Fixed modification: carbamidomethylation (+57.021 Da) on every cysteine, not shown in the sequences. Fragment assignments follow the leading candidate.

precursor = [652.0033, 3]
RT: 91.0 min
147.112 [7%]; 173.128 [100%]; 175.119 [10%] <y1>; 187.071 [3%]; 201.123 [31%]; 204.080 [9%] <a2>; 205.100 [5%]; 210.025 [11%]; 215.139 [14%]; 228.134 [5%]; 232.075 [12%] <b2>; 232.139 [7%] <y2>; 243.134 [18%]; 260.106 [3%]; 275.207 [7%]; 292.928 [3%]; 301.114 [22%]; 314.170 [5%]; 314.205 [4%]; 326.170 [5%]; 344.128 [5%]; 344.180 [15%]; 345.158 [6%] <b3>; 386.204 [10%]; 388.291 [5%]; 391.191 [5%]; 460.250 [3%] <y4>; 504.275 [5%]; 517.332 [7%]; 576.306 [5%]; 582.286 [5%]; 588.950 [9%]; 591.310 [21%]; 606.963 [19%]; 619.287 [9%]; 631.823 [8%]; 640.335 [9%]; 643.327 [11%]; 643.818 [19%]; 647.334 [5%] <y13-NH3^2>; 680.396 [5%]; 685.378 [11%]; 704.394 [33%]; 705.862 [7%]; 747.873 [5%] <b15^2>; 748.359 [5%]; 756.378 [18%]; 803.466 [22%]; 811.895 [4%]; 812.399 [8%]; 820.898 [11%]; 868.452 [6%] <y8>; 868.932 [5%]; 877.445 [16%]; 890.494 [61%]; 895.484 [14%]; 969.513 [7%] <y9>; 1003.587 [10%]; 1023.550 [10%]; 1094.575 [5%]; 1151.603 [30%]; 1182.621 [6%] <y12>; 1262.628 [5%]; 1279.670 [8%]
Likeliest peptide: CALEAVQGGVTSAHIIDGR, 0.90
Monoisotopic mass: 1952.9738 Da | Precursor mass error: +7.3 ppm | Intensity explained: 10% | Cleavages seen: 8 of 18 | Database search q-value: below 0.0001 | Protein: Acetylglutamate kinase (argB, Q9HTN2) | Location: 258-276 | Taxon: Pseudomonas aeruginosa | Residues the ladder does not order: C1-A2, E4-Q7, G8-V10, S12-I15, I16-D17
Probable co-eluting peptide: ADNLSVISLSER/2 at m/z 652.35, with b2 187.071, b3 301.114, y3 391.191, y4 504.275, y5 591.310, y6 704.394, y7 803.466, y8 890.494

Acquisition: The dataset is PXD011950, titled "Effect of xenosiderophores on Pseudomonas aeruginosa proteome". Taxon: Pseudomonas aeruginosa PAO1. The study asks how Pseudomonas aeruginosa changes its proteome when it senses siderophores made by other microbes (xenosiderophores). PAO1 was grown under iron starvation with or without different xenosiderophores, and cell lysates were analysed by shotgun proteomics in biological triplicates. Recorded for this sample: strain: PAO1; material: cell lysate; medium: iron-starvation medium. The protein sample was treated with trypsin for digestion. Instrument of acquisition: Q Exactive.